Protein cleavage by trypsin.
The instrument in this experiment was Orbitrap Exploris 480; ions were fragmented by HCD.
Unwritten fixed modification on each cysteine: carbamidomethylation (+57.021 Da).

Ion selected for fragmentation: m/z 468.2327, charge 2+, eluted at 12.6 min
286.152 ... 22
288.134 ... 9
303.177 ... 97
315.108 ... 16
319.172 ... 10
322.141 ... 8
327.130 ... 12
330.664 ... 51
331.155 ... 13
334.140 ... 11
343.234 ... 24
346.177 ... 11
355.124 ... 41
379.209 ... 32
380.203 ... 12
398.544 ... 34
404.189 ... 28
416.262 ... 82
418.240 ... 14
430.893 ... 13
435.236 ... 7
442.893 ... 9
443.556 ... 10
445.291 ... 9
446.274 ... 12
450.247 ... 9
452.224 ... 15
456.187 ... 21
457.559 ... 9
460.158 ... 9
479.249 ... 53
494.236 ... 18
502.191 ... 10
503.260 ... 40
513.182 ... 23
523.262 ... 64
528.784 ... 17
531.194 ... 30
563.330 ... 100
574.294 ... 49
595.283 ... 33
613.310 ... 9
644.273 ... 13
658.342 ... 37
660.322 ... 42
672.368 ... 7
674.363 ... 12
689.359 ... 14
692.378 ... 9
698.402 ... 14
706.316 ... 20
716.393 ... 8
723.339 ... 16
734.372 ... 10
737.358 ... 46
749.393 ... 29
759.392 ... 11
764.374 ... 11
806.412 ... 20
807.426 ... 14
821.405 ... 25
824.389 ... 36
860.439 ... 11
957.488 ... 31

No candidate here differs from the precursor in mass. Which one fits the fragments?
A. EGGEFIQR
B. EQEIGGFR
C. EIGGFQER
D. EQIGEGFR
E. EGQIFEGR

A, EGGEFIQR. Matching b and y ions: 6 for A, 2 for B, 1 for C, 2 for D and 2 for E.

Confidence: 99%
Ion assignments:
| m/z | ion |
|---|---|
| 286.152 | y2-17 |
| 303.177 | y2 |
| 334.140 | int GEF |
| 355.124 | b4-18 |
| 416.262 | y3 |
| 502.191 | b5-18 |
| 563.330 | y4 |
| 674.363 | y5-18 |
| 692.378 | y5 |
| 749.393 | y6 |
| 806.412 | y7 |
Probably mixed in: HQLAYVDEAAKR, 3+, precursor 467.58. Ions: b3 379.209, y4 445.291, b4 450.247, b5 613.310, y6 689.359